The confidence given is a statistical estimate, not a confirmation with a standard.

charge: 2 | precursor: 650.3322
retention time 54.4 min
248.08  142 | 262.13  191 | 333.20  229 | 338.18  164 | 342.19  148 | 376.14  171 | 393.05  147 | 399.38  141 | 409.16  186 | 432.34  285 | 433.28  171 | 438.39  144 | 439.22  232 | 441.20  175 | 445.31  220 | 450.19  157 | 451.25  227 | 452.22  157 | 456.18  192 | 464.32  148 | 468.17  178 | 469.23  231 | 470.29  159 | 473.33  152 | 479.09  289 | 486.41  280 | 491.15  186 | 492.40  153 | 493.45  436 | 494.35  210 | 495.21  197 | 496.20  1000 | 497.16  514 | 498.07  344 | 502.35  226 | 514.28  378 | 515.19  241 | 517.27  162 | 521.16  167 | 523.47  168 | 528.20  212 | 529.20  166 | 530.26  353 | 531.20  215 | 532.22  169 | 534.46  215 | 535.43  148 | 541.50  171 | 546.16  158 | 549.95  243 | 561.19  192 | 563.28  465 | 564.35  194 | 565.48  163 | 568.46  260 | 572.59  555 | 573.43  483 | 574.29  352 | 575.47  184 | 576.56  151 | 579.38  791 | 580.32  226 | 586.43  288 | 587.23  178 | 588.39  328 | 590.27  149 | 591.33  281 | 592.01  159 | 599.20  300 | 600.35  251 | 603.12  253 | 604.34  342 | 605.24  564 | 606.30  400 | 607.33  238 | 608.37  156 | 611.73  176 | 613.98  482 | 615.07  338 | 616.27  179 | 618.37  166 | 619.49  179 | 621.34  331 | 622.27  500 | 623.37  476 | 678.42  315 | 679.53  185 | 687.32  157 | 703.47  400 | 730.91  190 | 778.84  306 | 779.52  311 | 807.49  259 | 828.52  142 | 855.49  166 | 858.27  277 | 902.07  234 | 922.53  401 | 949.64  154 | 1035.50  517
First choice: YTLDEVFVASR (0.99)
Mods: none; Chemical formula: C59H90N14O19; Calculated mass: 1298.6507 Da; Error: -0.6 ppm; Bond coverage: 8 of 10; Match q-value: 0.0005; Source protein: Band 7 domain-containing protein (TCDM_03041, V5BQ22); Position in protein: 108-118; Measured neutral mass: 1298.650 Da
Peak annotations:
y2+: 262.13
y3+: 333.20
y4+: 432.34
y5+: 579.38
y5+ isotope: 580.32
b5-H2O+: 604.34
b5+: 622.27
y6+: 678.42
y7+: 807.49
y8+: 922.53
y9+: 1035.50

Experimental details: The origin of the sample is Trypanosoma cruzi Dm28c. Sample details: strain: Dm28c; genotype: wild type. The proteins were cleaved with trypsin. Instrument: LTQ Orbitrap XL ETD. The fragment scans are low resolution (about ±0.5 m/z).